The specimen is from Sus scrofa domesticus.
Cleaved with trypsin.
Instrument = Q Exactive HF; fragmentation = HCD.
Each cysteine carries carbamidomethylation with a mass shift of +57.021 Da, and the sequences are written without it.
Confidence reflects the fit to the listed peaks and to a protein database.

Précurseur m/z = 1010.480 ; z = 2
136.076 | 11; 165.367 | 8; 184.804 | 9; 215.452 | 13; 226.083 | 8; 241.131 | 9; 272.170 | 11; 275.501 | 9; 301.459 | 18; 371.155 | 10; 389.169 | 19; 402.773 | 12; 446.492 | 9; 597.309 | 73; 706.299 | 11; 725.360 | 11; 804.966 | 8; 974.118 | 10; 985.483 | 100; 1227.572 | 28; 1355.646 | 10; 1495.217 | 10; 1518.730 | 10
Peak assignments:
y2 +PR	272.170
y6	597.309
y8 +GA	725.360
y10 +PY	985.483
y12 +NQ	1227.572
y13 +Q	1355.646
y14 +Y	1518.730
b4	389.169
b4-H2O	371.155
Imm-Y	136.076
Candidate peptides:
#1 ATSEIYQNQPYGAPGGNPR [0.90]
Modifications: none; Elemental formula: C87H130N26O30; Calculated monoisotopic mass: 2018.9446 Da; Cleavages seen: 8 of 18; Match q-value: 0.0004; Order not fixed by the main ion series: A1-E4, N8-Q9, P10-Y11, G12-A13, P14-N17, P18-R19